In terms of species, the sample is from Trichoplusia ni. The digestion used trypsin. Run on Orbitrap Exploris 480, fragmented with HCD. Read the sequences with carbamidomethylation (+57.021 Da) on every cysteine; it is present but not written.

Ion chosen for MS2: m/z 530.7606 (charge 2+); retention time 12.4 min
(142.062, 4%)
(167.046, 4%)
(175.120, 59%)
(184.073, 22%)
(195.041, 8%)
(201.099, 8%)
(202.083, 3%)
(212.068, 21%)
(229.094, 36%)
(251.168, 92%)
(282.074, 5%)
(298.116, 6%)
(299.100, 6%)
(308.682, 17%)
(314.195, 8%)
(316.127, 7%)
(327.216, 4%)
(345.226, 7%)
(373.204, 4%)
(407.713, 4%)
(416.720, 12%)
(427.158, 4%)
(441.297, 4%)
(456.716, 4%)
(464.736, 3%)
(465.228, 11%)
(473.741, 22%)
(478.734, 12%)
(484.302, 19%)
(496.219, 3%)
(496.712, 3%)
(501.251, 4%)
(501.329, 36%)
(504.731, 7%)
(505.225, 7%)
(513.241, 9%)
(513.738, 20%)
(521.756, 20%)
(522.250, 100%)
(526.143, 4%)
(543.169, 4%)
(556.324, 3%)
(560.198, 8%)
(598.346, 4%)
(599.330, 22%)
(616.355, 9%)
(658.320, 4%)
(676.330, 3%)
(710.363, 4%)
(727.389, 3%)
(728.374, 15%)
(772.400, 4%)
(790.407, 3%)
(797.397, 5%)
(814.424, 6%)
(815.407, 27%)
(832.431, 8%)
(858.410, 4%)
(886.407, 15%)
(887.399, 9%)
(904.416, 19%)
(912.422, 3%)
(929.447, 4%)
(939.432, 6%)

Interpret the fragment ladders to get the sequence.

From precursor m/z 530.7606 and charge 2+, the neutral mass comes to 1059.507 Da.

The y ladder begins at 19.018 (water plus a proton) and is read from the C-terminus:
y1 175.120: +156.102 = R
y? 501.329: +326.209 = a gap, left open
y? 616.355: +115.026 = D
y? 832.431: +216.076 = possibly D + T, or E + S (order not shown)
Taking the last y ion from MH+ leaves 228.08 = possibly M + P, or N + N (order not shown)

b ions read from the N-terminal end; the starting point is a proton (1.007):
b2 229.094: +228.087 = possibly M + P, or N + N (order not shown)
b3 316.127: +87.033 = S
b5 560.198: +244.071 = possibly D + E, or M(+15.99) + P (order not shown)
b? 886.407: +326.209 = a gap, left open
From the last b ion up to MH+ less water: 156.10 = R

Joining the ladders at b 316.127 and y 616.355: 129.04 = E

That gives <228.087>SED<326.209>R; these steps do not settle the rest.

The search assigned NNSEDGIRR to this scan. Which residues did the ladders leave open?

NN accounts for the 228.087 gap (calc. 228.086).
GIR accounts for the 326.209 gap (calc. 326.207).
Peptide mass: 1059.506 Da (calculated).

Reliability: 99%
Annotated peaks:
- y(1), 175.120
- y(4), 501.329
- y(4)^2+, 251.168
- y(5), 616.355
- y(5)^2+, 308.682
- y(6)^2+, 373.204
- y(7), 832.431
- y(7)^2+, 416.720
- y(8)^2+, 473.741
- b(2), 229.094
- b(3), 316.127
- b(5), 560.198
- b(8), 886.407
- y(2)-17, 314.195
- y(4)-17, 484.302
- y(5)-18, 598.346
- y(5)-17, 599.330
- y(6)-18, 727.389
- y(6)-17, 728.374
- y(7)-18, 814.424
- y(7)-17, 815.407
- y(7)-18^2+, 407.713
- y(8)-17, 929.447
- y(8)-18^2+, 464.736
- y(8)-17^2+, 465.228
- b(2)-17, 212.068
- b(3)-18, 298.116
- b(3)-17, 299.100
- b(4)-18, 427.158
- b(5)-17, 543.169
- a(2), 201.099
- a(8), 858.410
- p-18^2+, 521.756
- p-17^2+, 522.250
- int. NS-18, 184.073
- int. NS, 202.083
- int. GIR, 327.216